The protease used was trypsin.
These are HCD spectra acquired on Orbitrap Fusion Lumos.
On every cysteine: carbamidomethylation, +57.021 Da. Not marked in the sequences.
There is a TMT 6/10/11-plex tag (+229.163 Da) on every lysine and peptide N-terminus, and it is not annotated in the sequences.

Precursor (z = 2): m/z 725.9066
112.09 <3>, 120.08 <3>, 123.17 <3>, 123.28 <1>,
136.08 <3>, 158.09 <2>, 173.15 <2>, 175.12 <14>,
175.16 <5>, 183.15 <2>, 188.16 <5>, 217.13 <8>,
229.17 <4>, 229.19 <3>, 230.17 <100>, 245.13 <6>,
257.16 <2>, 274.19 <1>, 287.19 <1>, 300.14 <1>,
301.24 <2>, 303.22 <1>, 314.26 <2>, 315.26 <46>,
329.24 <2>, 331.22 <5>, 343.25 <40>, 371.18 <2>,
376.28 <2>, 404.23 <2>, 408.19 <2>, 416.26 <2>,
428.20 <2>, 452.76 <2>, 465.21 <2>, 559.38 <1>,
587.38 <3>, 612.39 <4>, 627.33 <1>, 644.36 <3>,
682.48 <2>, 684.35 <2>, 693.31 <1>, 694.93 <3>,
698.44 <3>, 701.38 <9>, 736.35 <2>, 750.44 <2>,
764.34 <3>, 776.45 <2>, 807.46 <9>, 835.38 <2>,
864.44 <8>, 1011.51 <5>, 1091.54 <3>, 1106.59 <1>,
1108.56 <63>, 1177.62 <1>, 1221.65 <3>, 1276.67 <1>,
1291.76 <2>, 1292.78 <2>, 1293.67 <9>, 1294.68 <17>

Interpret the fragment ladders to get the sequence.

The precursor appears at m/z 725.9066 with charge 2+; its neutral mass is 1449.799 Da.

The y-ion series, read from the C-terminus, with a start of 19.018 (water plus a proton):
y1 175.12: +156.10 = R
y2 274.19: +99.07 = V
y4 416.26: +142.07 = maybe A + A
y6 644.36: +228.10 = maybe D + L/I, or E + V, or M + P, or N + N; order not shown
y7 701.38: +57.02 = G
y8 864.44: +163.06 = Y
y9 1011.51: +147.07 = F
y10 1108.56: +97.05 = P
Spacing between the final y ion and MH+: 342.25 = L/I with the terminal +229.16

b series, read from the N-terminus, beginning at a proton (1.007):
b1 343.25: +342.24 = L/I with the terminal +229.16
b3 587.38: +244.13 = maybe F + P, or L/I + M; order not shown
b4 750.44: +163.06 = Y
b5 807.46: +57.02 = G
b 1106.59: +299.13 = a gap that this step does not resolve
b 1177.62: +71.03 = A
Final b -> MH+ less water: 255.18 = maybe R + V; order not shown

From b 1106.59, y 416.26 and the neutral mass: 71.04 = A

That gives LPFYG<gap 228.10>AAVR; these steps do not settle the rest. I and L are not distinguished.

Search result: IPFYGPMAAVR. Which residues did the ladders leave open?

228.10 Da is PM, whose residues add up to 228.093.
The whole peptide comes to 1449.801 Da, against 1449.799 measured.

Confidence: confident, 99%
Peak identities: whole tag = 230.17 | y10 = 1108.56 | a1 = 315.26 | b1 = 343.25 | y1 = 175.12 | y7 = 701.38 | b5 = 807.46 | internal PF-CO = 217.13 | y8 = 864.44 | internal PF = 245.13 | y9 = 1011.51 | b3 = 587.38 | y10-NH3 = 1091.54 | immonium R-NH3 = 112.09 | immonium Y = 136.08 | immonium F = 120.08 | y6 = 644.36 | b4 = 750.44 | y2-NH3 = 257.16 | y7-NH3 = 684.35 | internal PFYG = 465.21 | y1-NH3 = 158.09 | internal PFY = 408.19 | internal PMAA = 371.18 | y4 = 416.26 | b8 = 1106.59 | y6-NH3 = 627.33 | y2 = 274.19 | internal PMA = 300.14 | a3 = 559.38 | internal PFYGPM = 693.31 | b9 = 1177.62